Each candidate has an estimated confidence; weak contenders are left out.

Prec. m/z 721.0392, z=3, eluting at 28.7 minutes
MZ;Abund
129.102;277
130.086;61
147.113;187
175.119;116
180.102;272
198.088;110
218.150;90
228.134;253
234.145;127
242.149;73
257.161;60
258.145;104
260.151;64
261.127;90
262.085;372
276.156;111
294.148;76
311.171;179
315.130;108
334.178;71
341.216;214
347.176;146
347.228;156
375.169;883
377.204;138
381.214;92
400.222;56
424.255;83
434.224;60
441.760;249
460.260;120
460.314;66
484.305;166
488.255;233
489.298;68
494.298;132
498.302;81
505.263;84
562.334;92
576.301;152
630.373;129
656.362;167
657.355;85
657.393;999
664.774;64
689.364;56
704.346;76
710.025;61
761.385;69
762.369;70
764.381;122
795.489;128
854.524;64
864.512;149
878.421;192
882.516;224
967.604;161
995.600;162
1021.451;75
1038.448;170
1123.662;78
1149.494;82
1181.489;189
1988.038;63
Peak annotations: 129.102 [y1-H2O] | 180.102 [y3-H2O 2+] | 441.760 [b8 2+] | 882.516 [b8] | 878.421 [y8] | 147.113 [y1] | 1038.448 [y9] | 995.600 [b9] | 967.604 [a9] | 576.301 [y5] | 864.512 [b8-H2O] | 377.204 [y3] | 795.489 [b7] | 764.381 [y7] | 276.156 [y2] | 258.145 [y2-H2O] | 562.334 [b10 2+] | 505.263 [y4] | 1149.494 [y10-NH3] | 498.302 [b9 2+] | 1123.662 [b10] | 489.298 [b9-H2O 2+] | 854.524 [a8] | 130.086 [y1-NH3] | 257.161 [b2] | 400.222 [ASLQ internal]
Proposed peptide: KQRPLTASLQC[Carbamidomethyl]NSTAQTEK
Certainty: high, 99%
Modified residues: carbamidomethylation on C11; Chemical formula: C88H153N29O32S; Calculated mass: 2160.0957 Da; Mass error: +0.0 ppm; Explained intensity: 36%; Bond coverage: 12 of 18; Protein match: CGG triplet repeat-binding protein 1 (CGGBP1, Q9UFW8); Organism: Homo sapiens

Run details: Source species: Homo sapiens. Sample conditions: clinical group: histologically normal; time: fetal; material: heart; extract: basic reversed-phase peptide fractionation; method: basic reversed-phase fractionation, LTQ Orbitrap Elite; fraction: 25. For digestion, trypsin was used. Ions fragmented via HCD.